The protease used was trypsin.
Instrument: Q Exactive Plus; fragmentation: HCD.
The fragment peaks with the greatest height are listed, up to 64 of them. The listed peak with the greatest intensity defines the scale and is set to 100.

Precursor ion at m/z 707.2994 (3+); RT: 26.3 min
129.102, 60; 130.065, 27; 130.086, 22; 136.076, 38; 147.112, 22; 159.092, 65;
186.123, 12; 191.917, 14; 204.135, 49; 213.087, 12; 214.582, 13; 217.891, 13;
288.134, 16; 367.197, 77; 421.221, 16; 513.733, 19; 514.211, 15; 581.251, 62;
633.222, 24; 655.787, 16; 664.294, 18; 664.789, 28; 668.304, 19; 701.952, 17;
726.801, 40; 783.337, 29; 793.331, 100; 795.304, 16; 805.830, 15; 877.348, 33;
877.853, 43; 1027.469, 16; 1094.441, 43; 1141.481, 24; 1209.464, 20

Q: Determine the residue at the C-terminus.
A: It is lysine (K).

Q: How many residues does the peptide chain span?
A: Residues: 16.

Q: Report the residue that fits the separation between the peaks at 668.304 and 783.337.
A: The gap amounts to 115.033; the matching residue is aspartate (D) at residue mass 115.027.

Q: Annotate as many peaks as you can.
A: {"147.112": "y1", "204.135": "y2", "367.197": "y3", "668.304": "y5", "783.337": "y6", "513.733": "y8^2", "1141.481": "y9", "664.294": "y10^2", "421.221": "b3", "581.251": "b4", "793.331": "b6", "1094.441": "b8", "1209.464": "b9", "726.801": "b11^2", "877.348": "b13^2", "129.102": "y1-H2O", "130.086": "y1-NH3", "186.123": "y2-H2O", "213.087": "internal PD", "136.076": "imm Y", "159.092": "imm W", "877.853": "b13^2 isotope"}

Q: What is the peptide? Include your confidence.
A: RTYC(cam)PDWDDKDWDYGK
Estimated probability: 0.99